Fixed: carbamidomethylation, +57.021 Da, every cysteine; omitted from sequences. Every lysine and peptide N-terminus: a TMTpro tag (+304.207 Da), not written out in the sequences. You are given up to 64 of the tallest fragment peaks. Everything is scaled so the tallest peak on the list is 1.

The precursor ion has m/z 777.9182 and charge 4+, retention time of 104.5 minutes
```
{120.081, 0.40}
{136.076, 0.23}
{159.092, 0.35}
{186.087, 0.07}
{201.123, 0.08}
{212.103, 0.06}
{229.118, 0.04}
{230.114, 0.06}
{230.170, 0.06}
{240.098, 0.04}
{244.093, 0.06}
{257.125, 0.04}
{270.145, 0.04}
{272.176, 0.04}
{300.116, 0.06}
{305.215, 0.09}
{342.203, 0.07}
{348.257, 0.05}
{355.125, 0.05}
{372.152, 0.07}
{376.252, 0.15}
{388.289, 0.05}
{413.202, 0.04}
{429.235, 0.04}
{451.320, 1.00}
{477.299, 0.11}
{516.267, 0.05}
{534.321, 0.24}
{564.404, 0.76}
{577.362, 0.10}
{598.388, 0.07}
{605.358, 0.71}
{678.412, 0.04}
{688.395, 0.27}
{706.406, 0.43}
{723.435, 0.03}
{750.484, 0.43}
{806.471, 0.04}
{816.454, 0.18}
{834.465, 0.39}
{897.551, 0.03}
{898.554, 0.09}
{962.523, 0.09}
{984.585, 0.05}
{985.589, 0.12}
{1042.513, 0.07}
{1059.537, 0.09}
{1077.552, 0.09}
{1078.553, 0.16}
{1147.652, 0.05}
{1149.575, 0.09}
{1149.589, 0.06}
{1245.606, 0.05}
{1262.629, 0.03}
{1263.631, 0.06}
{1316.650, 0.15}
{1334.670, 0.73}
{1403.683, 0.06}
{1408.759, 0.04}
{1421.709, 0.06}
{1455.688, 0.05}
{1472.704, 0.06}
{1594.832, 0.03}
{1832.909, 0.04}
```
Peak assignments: [(451.320, "y_1 +K"), (564.404, "y_2 +L"), (750.484, "y_3 +W"), (897.551, "y_4 +F"), (984.585, "y_5 +S"), (1147.652, "y_6 +Y"), (376.252, "b_1 +A"), (477.299, "b_2 +T"), (534.321, "b_3 +G"), (605.358, "b_4 +A"), (706.406, "b_5 +T"), (834.465, "b_6 +Q"), (962.523, "b_7 +Q"), (1077.552, "b_8 +D"), (1262.629, "b_10 +AN"), (816.454, "b_6-H2O"), (1059.537, "b_8-H2O"), (1245.606, "b_10-NH3"), (1316.650, "b_11-NH3"), (1403.683, "b_12-NH3"), (348.257, "a_1"), (577.362, "a_4"), (678.412, "a_5"), (806.471, "a_6"), (186.087, "int AN"), (201.123, "int SL"), (212.103, "int TQ-H2O"), (229.118, "int LD"), (230.114, "int TQ"), (244.093, "int QD"), (257.125, "int QQ"), (342.203, "int LLD"), (372.152, "int QQD"), (429.235, "int SLLD"), (120.081, "Imm-F"), (136.076, "Imm-Y"), (159.092, "Imm-W"), (305.215, "intact tag")]
Best match: ATGATQQDANASSLLDIYSFWLK, 98%
Error: +0.4 ppm; Explained intensity: 74%; Backbone bonds with an ion: 15 of 22; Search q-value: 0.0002; Protein: Nucleolar and coiled-body phosphoprotein 1 (Nolc1, P41777)

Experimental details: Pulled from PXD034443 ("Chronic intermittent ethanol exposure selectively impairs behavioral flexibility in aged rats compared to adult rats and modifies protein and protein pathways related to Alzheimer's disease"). The origin of the sample is Rattus norvegicus. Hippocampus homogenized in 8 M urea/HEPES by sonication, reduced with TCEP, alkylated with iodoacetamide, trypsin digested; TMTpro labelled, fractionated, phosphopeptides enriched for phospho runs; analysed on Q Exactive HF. Experimental condition: material: hippocampus; time: young adult (8 weeks old at start); tmt mix: ethanol gavage and water gavage rats; fraction: 14. Peptides were generated by digestion with trypsin. What were the spectra measured on? Q Exactive HF.